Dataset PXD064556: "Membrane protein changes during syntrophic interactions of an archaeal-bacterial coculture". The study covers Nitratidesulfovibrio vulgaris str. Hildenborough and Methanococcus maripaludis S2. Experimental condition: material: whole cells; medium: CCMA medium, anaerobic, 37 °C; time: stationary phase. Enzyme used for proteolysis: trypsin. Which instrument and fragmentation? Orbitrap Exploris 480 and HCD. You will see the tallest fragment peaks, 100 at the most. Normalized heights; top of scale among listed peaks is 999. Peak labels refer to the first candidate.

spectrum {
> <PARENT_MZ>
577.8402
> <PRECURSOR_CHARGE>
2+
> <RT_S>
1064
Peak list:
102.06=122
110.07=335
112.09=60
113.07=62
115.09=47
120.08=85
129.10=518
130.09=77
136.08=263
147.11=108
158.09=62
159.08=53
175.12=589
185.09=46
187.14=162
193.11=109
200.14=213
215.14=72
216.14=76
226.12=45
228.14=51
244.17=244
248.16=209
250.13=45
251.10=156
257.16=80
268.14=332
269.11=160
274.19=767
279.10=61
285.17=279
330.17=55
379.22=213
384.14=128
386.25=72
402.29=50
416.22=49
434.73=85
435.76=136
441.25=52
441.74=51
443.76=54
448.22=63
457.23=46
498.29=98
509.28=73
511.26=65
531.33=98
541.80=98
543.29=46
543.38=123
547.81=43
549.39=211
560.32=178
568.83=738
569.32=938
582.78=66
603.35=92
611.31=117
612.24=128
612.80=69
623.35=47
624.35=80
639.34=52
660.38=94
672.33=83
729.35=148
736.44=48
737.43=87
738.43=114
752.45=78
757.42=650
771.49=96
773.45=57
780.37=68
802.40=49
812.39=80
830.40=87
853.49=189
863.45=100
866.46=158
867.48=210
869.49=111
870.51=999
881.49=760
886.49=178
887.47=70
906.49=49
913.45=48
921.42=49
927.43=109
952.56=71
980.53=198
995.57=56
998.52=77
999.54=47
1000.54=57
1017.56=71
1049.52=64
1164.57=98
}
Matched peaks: y1 +R = 175.12, y2 +V = 274.19, y5 +SLE = 603.35, y7 +GL = 773.45, y8 +P = 870.51, y8^2 = 435.76, b2 +QR = 285.17, b7 = 752.45, b8 +E = 881.49, b8^2 = 441.25, y1-17 = 158.09, y2-17 = 257.16, b2-17 = 268.14, a8 = 853.49, p-18^2 = 568.83, p-17^2 = 569.32, int. SLE = 330.17, immonium E = 102.06, immonium R-17 = 112.09
Likeliest peptide: QRPGLSLEVR (high, 99%)
Elemental formula: C49H87N17O15; Theoretical neutral mass: 1153.6568 Da; Precursor error: +7.9 ppm; Share of listed intensity explained: 41%; Backbone bonds with an ion: 6 of 9; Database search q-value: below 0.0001; Source protein: DUF748 domain-containing protein (DVU_0961, Q72DG8)
Likely co-fragmented peptide: LGRSEEGTTTLDYEPEEVKR (4+, m/z 578.04): y3 = 402.29, y4 = 531.33, y5 = 660.38, b6 = 672.33, b7 = 729.35, y6 = 757.42, b8 = 830.40, y9 = 1164.57